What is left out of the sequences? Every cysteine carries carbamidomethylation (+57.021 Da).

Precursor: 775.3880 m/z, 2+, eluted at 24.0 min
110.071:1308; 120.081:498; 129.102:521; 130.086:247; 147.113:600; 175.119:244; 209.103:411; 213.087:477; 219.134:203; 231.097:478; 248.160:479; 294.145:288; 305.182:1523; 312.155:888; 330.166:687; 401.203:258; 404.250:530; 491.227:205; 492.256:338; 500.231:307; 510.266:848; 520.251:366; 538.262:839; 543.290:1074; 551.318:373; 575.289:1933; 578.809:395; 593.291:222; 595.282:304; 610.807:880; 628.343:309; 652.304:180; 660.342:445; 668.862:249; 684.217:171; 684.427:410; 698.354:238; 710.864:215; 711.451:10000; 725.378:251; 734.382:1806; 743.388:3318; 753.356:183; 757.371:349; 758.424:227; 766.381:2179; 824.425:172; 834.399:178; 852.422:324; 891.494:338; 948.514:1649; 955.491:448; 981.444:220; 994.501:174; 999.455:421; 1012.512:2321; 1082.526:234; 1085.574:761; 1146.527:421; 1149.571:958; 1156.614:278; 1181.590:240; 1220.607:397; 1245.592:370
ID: ETVAHGGTVM[Oxidation]FVGTK (high)
Modified residues: oxidation on M10; Calculated monoisotopic mass: 1548.7606 Da; Intensity explained: 69%; Bonds covered: 14 of 14; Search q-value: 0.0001; Source protein: Small ribosomal subunit protein uS2 (rpsB, A0A2A2UDX2); Precursor neutral mass: 1548.761 Da
Marked peaks:
- parent-CH4SO²⁺, 743.388
- y10, 1012.512
- parent-H2O²⁺, 766.381
- y11²⁺, 575.289
- y10-CH4SO, 948.514
- y3, 305.182
- immonium H, 110.071
- y11-CH4SO²⁺, 543.290
- y11, 1149.571
- b3-H2O, 312.155
- y12²⁺, 610.807
- a5, 510.266
- b5, 538.262
- y11-CH4SO, 1085.574
- b3, 330.166
- y1, 147.113
- y4, 404.250
- y1-H2O, 129.102
- immonium F, 120.081
- y2, 248.160
- b2, 231.097
- b2-H2O, 213.087
- y9, 955.491
- y13²⁺, 660.342
- b11, 1146.527
- b10, 999.455
- int(AH), 209.103
- y12, 1220.607
- y12-CH4SO²⁺, 578.809
- y5, 551.318
- b12, 1245.592
- b5-H2O, 520.251
- y9-CH4SO, 891.494
- b9, 852.422
- y13-CH4SO²⁺, 628.343
- b10²⁺, 500.231
- b6, 595.282
- y12-CH4SO, 1156.614
- b4, 401.203
- y1-NH3, 130.086
- b12-CH4SO, 1181.590
- y6, 698.354
- b11-CH4SO, 1082.526
- b10-H2O, 981.444
- y14²⁺, 710.864
- b10-H2O²⁺, 491.227
- b8, 753.356
- b7, 652.304
- y10-H2O, 994.501
- a9, 824.425

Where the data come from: Proteins were cut into peptides with trypsin. Instrument and fragmentation method: Orbitrap Exploris 480, HCD.